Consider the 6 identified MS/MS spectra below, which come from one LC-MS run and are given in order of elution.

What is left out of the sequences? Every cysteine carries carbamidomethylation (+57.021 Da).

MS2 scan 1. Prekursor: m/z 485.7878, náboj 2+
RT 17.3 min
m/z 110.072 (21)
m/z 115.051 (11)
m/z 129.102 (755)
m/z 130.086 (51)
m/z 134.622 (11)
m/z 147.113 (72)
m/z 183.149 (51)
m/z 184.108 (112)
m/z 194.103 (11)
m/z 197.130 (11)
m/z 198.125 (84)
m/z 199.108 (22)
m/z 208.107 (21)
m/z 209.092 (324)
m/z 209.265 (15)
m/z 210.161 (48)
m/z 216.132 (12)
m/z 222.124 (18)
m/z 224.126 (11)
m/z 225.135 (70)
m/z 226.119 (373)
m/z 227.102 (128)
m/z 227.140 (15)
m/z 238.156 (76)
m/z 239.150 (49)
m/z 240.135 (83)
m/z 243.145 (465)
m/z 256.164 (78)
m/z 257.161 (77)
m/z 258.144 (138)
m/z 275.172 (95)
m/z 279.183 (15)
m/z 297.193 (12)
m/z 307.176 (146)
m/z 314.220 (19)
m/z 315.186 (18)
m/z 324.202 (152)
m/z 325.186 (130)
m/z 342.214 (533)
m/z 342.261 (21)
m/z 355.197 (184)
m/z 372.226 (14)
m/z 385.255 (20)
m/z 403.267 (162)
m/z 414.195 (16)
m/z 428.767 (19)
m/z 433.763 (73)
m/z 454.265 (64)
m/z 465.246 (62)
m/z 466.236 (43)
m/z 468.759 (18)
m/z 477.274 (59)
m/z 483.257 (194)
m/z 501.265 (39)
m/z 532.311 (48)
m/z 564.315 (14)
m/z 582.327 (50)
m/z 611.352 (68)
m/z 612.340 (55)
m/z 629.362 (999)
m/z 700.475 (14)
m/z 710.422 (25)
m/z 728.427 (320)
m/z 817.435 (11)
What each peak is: 147.113: y1, 275.172: y2, 403.267: y3, 532.311: y4, 629.362: y5, 315.186: y5++, 728.427: y6, 428.767: y7++, 243.145: b2, 342.214: b3, 129.102: y1-H2O, 130.086: y1-NH3, 257.161: y2-H2O, 258.144: y2-NH3, 385.255: y3-H2O, 611.352: y5-H2O, 612.340: y5-NH3, 710.422: y6-H2O, 225.135: b2-H2O, 226.119: b2-NH3, 324.202: b3-H2O, 325.186: b3-NH3, 314.220: a3, 477.274: p-NH3++, 197.130: int VP, 199.108: int PE-CO, 209.092: int PE-H2O, 227.102: int PE, 355.197: int PEK, 454.265: int KVPE, 483.257: int PEKQ
Ranking: {"NKVPEKQK": 0.99}
Molecular formula: C42H75N13O13

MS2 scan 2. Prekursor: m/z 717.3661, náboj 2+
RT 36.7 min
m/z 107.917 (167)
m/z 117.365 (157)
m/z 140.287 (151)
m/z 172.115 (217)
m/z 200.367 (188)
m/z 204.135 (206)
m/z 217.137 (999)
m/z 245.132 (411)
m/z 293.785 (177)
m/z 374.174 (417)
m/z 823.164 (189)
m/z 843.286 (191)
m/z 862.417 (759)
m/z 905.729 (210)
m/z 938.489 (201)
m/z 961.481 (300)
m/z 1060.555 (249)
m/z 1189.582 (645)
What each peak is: 204.135: y2, 862.417: y7, 961.481: y8, 1060.555: y9, 1189.582: y10, 245.132: b2, 374.174: b3, 217.137: a2
Ranking: {"MIEVVCNDRLGK": 0.90}
Molecular formula: C59H104N18O19S2

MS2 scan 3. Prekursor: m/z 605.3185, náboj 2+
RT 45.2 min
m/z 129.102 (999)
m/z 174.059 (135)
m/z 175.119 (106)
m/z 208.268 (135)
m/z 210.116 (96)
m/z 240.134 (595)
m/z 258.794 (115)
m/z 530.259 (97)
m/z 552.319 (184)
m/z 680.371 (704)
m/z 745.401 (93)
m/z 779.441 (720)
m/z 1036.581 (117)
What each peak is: 175.119: y1, 552.319: y4, 680.371: y5, 779.441: y6, 1036.581: y8, 174.059: b1, 530.259: b4
Ranking: {"(+42.01)-MEKVQYLTR": 0.99}
Molecular formula: C53H88N14O16S

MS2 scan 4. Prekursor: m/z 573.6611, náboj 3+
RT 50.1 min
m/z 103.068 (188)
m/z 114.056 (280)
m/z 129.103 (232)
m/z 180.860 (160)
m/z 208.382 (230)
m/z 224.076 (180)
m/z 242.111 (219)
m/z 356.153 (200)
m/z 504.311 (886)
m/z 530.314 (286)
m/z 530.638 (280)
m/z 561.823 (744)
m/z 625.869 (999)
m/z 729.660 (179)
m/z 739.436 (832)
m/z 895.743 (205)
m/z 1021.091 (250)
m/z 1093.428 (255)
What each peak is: 504.311: y10++, 561.823: y11++, 625.869: y12++, 739.436: y14++, 114.056: b1, 242.111: b2, 356.153: b3
Ranking: {"(+42.01)-AQNLKDLAGRLPAGPR": 0.90}
Molecular formula: C74H127N25O22

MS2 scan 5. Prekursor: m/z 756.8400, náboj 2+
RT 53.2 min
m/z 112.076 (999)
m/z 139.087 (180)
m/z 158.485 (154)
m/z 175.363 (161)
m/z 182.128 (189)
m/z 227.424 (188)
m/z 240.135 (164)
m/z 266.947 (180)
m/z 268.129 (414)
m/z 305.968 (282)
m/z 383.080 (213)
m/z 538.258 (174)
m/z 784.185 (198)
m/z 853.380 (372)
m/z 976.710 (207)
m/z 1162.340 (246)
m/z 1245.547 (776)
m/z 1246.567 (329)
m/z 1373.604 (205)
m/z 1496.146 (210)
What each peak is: 538.258: y4, 853.380: y6, 1245.547: y9, 1373.604: y10, 268.129: b2, 112.076: a1, 240.135: a2
Ranking: {"(+42.01)-PQYQTWEEFSR": 0.90}
Molecular formula: C69H93N17O22

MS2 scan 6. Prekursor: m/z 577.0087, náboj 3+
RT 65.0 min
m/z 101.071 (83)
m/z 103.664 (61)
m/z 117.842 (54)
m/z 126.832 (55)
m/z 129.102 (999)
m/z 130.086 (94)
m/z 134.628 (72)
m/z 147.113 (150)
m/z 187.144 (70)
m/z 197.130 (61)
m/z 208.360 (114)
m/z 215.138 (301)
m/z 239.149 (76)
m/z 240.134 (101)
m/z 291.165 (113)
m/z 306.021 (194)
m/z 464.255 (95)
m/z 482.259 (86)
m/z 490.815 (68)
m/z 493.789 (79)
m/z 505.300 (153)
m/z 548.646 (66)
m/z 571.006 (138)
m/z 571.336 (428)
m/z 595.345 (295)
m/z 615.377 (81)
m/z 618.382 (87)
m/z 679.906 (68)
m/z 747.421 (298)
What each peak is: 147.113: y1, 291.165: y3, 505.300: y5, 618.382: y6, 747.421: y7, 615.377: y11++, 679.906: y12++, 129.102: y1-H2O, 130.086: y1-NH3, 493.789: y9-NH3++, 482.259: b4-H2O, 595.345: b5-H2O, 215.138: a2, 571.006: p-H2O+++, 571.336: p-NH3+++, 101.071: imm(Q)
Ranking: {"ELKELIQKELTIGSK": 0.99}
Molecular formula: C77H137N19O25

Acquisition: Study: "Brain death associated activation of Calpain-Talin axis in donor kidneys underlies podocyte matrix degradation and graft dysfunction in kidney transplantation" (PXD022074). The biological material was derived from Homo sapiens. Digestion: trypsin. MS instrument: Q Exactive HF.